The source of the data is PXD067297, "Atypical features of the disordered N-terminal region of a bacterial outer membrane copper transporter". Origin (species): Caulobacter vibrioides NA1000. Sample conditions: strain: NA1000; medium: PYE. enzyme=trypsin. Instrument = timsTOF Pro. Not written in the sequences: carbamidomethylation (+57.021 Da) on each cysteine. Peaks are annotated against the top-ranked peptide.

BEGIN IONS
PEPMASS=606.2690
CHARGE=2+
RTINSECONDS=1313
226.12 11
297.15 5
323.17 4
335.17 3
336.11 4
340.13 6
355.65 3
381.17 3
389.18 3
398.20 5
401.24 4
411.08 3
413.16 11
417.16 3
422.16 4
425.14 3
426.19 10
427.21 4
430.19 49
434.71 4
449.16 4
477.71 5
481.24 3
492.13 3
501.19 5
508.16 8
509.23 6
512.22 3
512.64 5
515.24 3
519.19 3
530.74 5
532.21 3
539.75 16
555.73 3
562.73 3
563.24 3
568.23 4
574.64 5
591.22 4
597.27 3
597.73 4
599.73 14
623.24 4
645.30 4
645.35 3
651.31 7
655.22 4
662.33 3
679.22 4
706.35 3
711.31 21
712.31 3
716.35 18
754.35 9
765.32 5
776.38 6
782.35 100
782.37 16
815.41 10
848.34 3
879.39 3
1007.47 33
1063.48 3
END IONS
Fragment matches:
- 297.15: int(APQ)
- 413.16: y4-NH3
- 430.19: y4
- 509.23: int(PGPEQ)
- 512.22: b5
- 597.27: precursor-H2O++
- 623.24: b6-NH3
- 711.31: b7
- 754.35: a8
- 765.32: b8-NH3
- 782.35: b8
- 879.39: b9
- 1007.47: b10
- 1063.48: y11-NH3
Best hit: MPGPEQAAPQAD [medium]
Measured neutral mass: 1210.523 Da